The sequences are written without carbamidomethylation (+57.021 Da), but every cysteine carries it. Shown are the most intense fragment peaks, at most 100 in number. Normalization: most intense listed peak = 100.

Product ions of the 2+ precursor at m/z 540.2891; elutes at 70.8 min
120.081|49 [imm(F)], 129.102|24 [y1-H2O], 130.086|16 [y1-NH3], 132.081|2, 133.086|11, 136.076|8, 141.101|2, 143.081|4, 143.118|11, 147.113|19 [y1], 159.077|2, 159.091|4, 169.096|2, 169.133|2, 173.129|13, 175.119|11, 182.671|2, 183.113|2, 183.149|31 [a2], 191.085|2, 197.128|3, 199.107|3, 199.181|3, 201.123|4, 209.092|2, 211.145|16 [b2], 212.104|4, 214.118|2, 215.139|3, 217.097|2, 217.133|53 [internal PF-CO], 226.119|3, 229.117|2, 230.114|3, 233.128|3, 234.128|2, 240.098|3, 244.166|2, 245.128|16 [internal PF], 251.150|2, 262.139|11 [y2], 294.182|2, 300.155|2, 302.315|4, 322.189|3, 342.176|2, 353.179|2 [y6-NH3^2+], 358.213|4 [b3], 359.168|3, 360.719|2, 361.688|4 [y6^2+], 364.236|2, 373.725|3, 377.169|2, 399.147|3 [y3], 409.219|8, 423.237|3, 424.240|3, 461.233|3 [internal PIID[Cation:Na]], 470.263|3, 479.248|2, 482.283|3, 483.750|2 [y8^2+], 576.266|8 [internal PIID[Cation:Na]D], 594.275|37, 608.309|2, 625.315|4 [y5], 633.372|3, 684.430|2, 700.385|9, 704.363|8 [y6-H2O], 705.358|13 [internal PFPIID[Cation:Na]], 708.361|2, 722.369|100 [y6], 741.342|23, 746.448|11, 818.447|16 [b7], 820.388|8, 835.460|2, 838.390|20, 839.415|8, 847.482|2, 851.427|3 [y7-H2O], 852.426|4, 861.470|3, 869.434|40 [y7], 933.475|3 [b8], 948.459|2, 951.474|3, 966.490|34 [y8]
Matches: {"LPFPIIDDK, carrying a sodium ion in place of a proton (+21.982 Da) at an undetermined site": "90%"}

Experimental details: Source organism: Mus musculus. Experimental condition: material: prostate; treatment: untreated; time: 8 weeks. Cleavage enzyme: trypsin. Instrument: Q Exactive, HCD.